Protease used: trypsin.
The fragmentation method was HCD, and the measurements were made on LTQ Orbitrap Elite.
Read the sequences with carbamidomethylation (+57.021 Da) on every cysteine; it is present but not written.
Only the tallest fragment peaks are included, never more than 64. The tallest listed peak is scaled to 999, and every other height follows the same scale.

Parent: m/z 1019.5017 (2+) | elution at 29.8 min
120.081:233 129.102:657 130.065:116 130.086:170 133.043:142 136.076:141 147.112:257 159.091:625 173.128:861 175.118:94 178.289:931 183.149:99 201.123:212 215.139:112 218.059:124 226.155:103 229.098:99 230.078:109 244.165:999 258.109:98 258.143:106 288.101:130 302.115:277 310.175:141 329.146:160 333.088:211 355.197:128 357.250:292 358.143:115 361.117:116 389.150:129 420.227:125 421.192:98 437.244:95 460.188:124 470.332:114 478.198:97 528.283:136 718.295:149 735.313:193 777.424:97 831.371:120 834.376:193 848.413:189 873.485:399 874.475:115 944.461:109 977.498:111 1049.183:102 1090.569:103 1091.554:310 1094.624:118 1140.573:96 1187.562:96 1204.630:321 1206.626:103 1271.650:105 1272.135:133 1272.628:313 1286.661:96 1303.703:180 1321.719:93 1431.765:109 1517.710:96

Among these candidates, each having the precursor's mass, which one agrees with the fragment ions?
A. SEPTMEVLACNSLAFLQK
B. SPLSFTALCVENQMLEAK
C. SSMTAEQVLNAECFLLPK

C.

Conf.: 99%
Peak labels: 120.081 (imm(F)), 129.102 (y1-H2O), 130.086 (y1-NH3), 133.043 (imm(C(cam))), 147.112 (y1), 226.155 (y2-H2O), 244.165 (y2), 288.101 (b3-H2O), 329.146 (int(AEQ)), 357.250 (y3), 361.117 (int(AEC)), 389.150 (b4-H2O), 421.192 (int(CFL)), 460.188 (b5-H2O), 470.332 (y4), 478.198 (b5), 777.424 (y6), 834.376 (b8), 977.498 (y8), 1091.554 (y9), 1204.630 (y10), 1303.703 (y11), 1431.765 (y12)